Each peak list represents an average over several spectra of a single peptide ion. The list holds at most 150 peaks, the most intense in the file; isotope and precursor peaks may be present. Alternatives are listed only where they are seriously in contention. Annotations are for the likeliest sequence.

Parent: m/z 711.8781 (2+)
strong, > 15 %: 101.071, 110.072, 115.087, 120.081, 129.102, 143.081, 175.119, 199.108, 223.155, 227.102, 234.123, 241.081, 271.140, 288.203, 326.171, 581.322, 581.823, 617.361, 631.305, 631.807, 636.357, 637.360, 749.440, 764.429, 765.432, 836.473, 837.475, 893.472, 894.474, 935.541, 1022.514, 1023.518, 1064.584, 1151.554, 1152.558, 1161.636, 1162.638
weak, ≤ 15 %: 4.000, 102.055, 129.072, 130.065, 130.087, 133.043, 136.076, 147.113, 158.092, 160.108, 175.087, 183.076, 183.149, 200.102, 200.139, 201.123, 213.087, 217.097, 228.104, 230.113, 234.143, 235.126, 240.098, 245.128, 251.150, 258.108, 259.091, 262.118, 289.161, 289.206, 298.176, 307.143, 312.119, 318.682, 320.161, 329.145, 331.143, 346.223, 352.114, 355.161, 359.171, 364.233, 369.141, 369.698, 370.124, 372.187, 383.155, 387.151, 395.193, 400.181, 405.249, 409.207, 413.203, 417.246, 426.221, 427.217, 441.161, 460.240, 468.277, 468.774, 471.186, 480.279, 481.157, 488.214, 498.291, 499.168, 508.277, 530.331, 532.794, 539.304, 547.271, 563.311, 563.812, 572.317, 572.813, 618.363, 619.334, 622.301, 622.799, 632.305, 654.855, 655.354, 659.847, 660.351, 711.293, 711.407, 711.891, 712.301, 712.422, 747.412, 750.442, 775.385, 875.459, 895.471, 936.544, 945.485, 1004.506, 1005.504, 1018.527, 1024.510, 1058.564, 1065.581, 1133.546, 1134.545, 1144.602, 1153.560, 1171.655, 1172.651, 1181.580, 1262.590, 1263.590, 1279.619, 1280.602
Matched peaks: immonium E = 102.055; immonium H = 110.072; immonium F = 120.081; y1-NH3 = 158.092; y1 = 175.119; int PE-CO = 199.108; int SL = 201.123; int LH-CO = 223.155; int PE = 227.102; int PE M+1 = 228.104; a2 = 234.123; a2 M+1 = 235.126; int FP = 245.128; int LH = 251.150; b2 = 262.118; y3 = 289.161; int SLP = 298.176; y6²⁺ = 318.682; int PEV = 326.171; b3 = 359.171; int PEVS = 413.203; y4 = 426.221; y4 M+1 = 427.217; y9²⁺ = 468.277; y9²⁺ M+1 = 468.774; b4-NH3 = 471.186; b4 = 488.214; y10²⁺ = 532.794; y5 = 539.304; y11-H2O²⁺ = 572.317; y11-H2O²⁺ M+1 = 572.813; y11²⁺ = 581.322; y11²⁺ M+1 = 581.823; y6-NH3 = 619.334; y6 = 636.357; y6 M+1 = 637.360; y12²⁺ = 654.855; y12²⁺ M+1 = 655.354; y7 = 749.440; y7 M+1 = 750.442; y8 = 836.473; y8 M+1 = 837.475; y9 = 935.541; y9 M+1 = 936.544; y10 = 1064.584; y10 M+1 = 1065.581; y11-NH3 = 1144.602; y11 = 1161.636; y11 M+1 = 1162.638
Plausible peptides:
  NFPEVSLPLHGGR [confident, 99%]
Modified residues: none; Formula: C64H99N19O18; Monoisotopic mass: 1421.7415 Da; Intensity explained: 49%; Backbone bonds with an ion: 11 of 12; Protein match: D-3-phosphoglycerate dehydrogenase (serA, P0A9T0); Organism: Escherichia coli; Order not shown by the fragments: none

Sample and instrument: In terms of species, the sample is from Escherichia coli. Frag. method: HCD.